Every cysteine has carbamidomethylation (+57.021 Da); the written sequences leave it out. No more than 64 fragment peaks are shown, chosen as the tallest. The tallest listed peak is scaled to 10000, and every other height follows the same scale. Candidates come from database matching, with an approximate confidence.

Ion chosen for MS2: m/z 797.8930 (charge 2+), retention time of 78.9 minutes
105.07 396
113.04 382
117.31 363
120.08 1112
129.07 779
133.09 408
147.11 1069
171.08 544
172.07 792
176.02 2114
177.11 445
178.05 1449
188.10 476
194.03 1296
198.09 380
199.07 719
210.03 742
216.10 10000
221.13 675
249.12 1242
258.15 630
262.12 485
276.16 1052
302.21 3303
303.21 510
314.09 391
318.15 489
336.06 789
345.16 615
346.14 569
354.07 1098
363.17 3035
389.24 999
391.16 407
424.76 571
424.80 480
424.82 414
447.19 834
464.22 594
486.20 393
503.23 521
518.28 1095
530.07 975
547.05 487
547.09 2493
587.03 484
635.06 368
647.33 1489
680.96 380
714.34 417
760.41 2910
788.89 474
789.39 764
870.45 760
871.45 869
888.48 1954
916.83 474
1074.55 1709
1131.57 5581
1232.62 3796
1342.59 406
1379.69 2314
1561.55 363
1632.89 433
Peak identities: 147.11: y1 +K, 276.16: y2 +E, 389.24: y3 +L, 518.28: y4 +E, 647.33: y5 +E, 760.41: y6 +L, 888.48: y7 +Q, 1074.55: y8 +W, 1131.57: y9 +G, 1232.62: y10 +T, 1379.69: y11 +F, 216.10: b2 +TN, 363.17: b3 +F, 464.22: b4 +T, 258.15: y2-H2O, 870.45: y7-H2O, 871.45: y7-NH3, 198.09: b2-H2O, 199.07: b2-NH3, 345.16: b3-H2O, 346.14: b3-NH3, 447.19: b4-NH3, 503.23: b5-H2O, 188.10: a2, 788.89: p-H2O 2+, 221.13: internal FT-CO, 249.12: internal FT, 262.12: internal NF, 120.08: imm F, 789.39: p-H2O 2+ M+1
Possible sequences: {"TNFTGWQLEELEK": "99%"}
PTMs: none
Calculated monoisotopic mass: 1593.7675 Da
Precursor error: +2.5 ppm
Share of listed intensity explained: 65%
Organism: Homo sapiens

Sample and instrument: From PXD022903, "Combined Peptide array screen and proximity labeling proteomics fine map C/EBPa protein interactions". The material is from Homo sapiens. Conditions of this sample: strain: NB4; material: cells; extract: neutravidin pulldown of biotinylated proteins; method: BioID, label-free DDA, Q Exactive HF-X. Digestion protease: trypsin. The data were collected using HCD fragmentation.